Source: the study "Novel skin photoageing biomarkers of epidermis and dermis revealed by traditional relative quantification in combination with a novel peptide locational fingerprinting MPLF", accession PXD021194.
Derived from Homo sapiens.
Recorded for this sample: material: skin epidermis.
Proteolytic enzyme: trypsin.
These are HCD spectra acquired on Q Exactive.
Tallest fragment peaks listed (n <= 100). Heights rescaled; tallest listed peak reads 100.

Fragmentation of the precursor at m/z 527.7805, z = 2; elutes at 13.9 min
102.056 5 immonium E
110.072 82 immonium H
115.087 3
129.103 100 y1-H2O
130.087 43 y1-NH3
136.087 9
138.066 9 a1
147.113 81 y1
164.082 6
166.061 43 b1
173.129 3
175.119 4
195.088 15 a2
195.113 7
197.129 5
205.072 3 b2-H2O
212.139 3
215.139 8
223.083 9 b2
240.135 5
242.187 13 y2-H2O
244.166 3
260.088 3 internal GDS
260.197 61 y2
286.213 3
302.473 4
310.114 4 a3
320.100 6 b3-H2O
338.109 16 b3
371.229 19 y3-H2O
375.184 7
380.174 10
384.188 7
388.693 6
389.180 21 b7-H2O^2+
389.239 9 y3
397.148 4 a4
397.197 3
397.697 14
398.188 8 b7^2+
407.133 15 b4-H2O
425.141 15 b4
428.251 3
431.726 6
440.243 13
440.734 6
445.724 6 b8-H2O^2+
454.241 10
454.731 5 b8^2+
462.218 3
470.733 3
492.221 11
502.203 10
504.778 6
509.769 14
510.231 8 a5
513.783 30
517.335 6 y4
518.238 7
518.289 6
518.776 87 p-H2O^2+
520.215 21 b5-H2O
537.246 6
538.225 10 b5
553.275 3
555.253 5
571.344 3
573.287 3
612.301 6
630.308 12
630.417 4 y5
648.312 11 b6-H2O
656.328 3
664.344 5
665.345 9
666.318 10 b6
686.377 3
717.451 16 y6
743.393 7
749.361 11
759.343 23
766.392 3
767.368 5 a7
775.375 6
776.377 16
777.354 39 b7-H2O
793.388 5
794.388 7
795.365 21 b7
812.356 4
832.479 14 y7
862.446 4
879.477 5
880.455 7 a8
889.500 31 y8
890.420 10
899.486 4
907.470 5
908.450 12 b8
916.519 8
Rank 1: [Formyl]-HGDSLKEIK
How sure: 90%
Alternative assignments: nothing close
Modified residues: formylation on the N-terminus
Elemental formula: C45H75N13O16
Error: +0.9 ppm
Matched intensity: 68%
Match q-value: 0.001
Protein match: Keratin, type II cytoskeletal 2 epidermal (KRT2, P35908)
Position in protein: 385-393
Species: Homo sapiens
Precursor neutral mass: 1053.546 Da
Order not fixed by the main ion series: none